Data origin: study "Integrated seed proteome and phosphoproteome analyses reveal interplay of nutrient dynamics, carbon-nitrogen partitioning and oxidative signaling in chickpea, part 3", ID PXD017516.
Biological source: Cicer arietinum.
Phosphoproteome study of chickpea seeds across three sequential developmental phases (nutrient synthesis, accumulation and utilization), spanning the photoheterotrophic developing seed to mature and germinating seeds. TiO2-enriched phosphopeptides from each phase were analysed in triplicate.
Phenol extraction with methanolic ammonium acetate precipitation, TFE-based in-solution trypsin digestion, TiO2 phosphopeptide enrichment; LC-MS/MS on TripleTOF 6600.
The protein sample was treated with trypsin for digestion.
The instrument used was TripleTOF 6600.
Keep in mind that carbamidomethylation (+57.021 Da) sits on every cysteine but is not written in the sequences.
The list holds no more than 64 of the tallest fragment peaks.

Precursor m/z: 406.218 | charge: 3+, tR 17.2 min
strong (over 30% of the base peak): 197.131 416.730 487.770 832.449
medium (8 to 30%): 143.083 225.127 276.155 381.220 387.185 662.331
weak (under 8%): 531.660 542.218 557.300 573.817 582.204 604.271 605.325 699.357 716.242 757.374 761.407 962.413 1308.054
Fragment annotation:
y2+ +EK: 276.155
y5+ +KEE: 662.331
y6+ +V: 761.407
y7+ +A: 832.449
y7++: 416.730
y9++ +AA: 487.770
y3-H2O+: 387.185
b2-H2O+: 225.127
int(AA): 143.083
Putative peptide: ELAAAVKEEEK
Match confidence: high
Other contenders: none found
Modifications: none | Elemental formula: C52H89N13O20 | Monoisotopic mass: 1215.6347 Da | Share of listed intensity explained: 62% | Bonds covered: 5 of 10 | Species: Cicer arietinum | Observed mass: 1215.632 Da | Order taken from the database: E1-L2, K7-E9, E10-K11